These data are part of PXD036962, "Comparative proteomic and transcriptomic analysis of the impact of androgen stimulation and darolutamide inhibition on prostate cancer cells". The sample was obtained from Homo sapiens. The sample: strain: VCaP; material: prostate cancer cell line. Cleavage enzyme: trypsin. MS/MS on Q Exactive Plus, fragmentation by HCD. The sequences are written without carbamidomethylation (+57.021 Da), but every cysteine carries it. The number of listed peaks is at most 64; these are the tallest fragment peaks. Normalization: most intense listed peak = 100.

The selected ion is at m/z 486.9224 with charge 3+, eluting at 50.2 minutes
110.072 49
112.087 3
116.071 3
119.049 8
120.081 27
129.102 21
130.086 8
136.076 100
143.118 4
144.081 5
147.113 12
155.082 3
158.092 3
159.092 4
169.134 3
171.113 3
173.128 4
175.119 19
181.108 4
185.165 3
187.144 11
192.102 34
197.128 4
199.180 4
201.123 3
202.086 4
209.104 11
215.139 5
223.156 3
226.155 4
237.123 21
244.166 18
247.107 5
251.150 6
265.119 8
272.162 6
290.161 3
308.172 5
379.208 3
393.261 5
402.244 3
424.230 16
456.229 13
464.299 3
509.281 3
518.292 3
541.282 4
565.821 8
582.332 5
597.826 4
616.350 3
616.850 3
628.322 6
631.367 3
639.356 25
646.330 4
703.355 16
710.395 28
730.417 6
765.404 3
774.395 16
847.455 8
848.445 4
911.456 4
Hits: {"YTLGLHAGPM[+15.9949]NLR": 0.99}
Modified residues: oxidation on M10 | Chemical formula: C64H103N19O18S | Precursor mass error: +0.3 ppm | Share of listed intensity explained: 68% | From protein: Transmembrane protein 177 (TMEM177, Q53S58) | Protein positions: 189-201 | Observed mass: 1457.745 Da
Peak annotations:
110.072  Imm-H
112.087  Imm-R-NH3
136.076  Imm-Y
143.118  internal-LG-CO
155.082  internal-GP
158.092  y1-NH3+
171.113  internal-LG
175.119  y1+
181.108  internal-HA-CO
187.144  internal-TL-CO
197.128  internal-TL-H2O
209.104  internal-HA
215.139  internal-TL
223.156  internal-LH-CO
237.123  a2+
247.107  b2-H2O+
251.150  internal-LH
265.119  b2+
272.162  internal-TLG
308.172  internal-GLH
379.208  internal-GLHA
402.244  y3+
424.230  y8-CH4SO++
456.229  y8++
509.281  y10-CH4SO++
541.282  y10++
565.821  y11-CH4SO++
582.332  y5-CH4SO+
597.826  y11++
639.356  y6-CH4SO+
646.330  y5+
703.355  y6+
710.395  y7-CH4SO+
774.395  y7+
847.455  y8-CH4SO+
911.456  y8+